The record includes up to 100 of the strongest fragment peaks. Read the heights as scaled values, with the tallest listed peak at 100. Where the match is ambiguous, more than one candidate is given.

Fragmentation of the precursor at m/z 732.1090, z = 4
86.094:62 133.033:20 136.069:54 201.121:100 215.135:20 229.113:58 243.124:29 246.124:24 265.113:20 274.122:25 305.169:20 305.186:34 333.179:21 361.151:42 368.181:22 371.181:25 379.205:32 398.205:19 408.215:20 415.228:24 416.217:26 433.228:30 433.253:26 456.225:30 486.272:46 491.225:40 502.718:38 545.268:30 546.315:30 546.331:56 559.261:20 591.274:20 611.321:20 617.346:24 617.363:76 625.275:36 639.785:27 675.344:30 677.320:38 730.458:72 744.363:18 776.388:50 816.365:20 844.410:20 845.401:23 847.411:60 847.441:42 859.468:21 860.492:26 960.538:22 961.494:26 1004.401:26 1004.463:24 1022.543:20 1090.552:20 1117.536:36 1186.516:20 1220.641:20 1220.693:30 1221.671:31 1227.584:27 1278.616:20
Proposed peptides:
  VEPSDRYPQC[Carbamidomethyl]LC[Carbamidomethyl]LSPTYELALQTGK - 90%
Molecular formula: C127H201N33O42S2; Calculated mass: 2924.4048 Da; Explained intensity: 33%; Bonds covered: 8 of 24; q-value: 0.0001; Protein match: ATP-dependent RNA helicase DDX19A (DDX19A, Q9NUU7); Neutral mass: 2924.407 Da; Residues the ladder does not order: V1-Y7, P8-C10, L11-S14, P15-T16, Y17-E18, L21-Q22, T23-K25
Annotation:
ion	m/z
a2	201.12
y6	617.36
y7	730.46
imm(L/I)	86.09
b7	847.41
y5	546.33
y15 2+	847.44
y3	305.19
int(PTYELA)	675.34
int(PSDR)	456.23
y4-NH3	416.22
y4-H2O	415.23
y9	1022.54
y11	1220.64

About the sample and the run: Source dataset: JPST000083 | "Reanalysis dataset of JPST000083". This one is from Homo sapiens. Experimental condition: strain: 414C2 induced pluripotent stem cell line; material: cells. Proteins were proteolysed with trypsin. Measured on TripleTOF 5600.